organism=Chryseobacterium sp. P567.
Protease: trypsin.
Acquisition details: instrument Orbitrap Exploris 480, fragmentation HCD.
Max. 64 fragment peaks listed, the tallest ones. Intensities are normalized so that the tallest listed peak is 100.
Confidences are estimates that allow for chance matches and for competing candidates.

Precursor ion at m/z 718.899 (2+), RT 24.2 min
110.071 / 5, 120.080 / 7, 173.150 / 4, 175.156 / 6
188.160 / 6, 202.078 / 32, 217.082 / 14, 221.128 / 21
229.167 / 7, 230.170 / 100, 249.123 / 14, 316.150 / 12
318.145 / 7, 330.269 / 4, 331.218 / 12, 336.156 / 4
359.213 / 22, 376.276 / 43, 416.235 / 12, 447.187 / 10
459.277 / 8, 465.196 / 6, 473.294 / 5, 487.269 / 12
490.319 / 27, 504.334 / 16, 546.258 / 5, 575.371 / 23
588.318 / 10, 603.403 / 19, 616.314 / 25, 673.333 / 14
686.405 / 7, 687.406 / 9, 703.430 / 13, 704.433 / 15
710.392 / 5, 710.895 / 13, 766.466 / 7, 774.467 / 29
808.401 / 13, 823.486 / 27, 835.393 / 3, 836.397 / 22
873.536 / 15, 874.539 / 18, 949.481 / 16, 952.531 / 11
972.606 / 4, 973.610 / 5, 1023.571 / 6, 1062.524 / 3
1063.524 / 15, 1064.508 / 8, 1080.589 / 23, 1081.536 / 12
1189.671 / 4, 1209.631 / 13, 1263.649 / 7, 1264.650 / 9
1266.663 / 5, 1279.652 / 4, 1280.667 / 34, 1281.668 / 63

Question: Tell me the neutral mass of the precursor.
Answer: By the relation M = (m/z − 1.00728) × 2, M is 1435.783 Da.

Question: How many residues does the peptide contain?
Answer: A total of 11 residues.

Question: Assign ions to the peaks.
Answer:
imm(F) 120.080
a2 221.128
intact tag 230.170
b2 249.123
internal-SEV 316.150
b3-18 318.145
b3 336.156
y1 376.276
b4-18 447.187
b4 465.196
y2 504.334
b5-18 546.258
y3 575.371
y4-17 686.405
y4 703.430
precursor-17^2+ 710.392
y5 774.467
y6 873.536
y7 972.606

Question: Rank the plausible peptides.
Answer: TFSEVVAQAQK[+229.1629]
Est. probability: 99%

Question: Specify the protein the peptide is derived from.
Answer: Bifunctional aspartate kinase/homoserine dehydrogenase I (EG352_11435, A0AAD0YWK1, Chryseobacterium indologenes), residues 656 to 666; the same sequence is also encoded elsewhere (other genes: 1).

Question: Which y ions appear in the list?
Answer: y1, y2, y3, y4, y5, y6 and y7.

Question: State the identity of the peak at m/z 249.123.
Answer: m/z 249.123 is identified as b2, representing the first 2 residues (TF), charge 1+.

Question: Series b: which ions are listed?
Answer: b2, b3 and b4.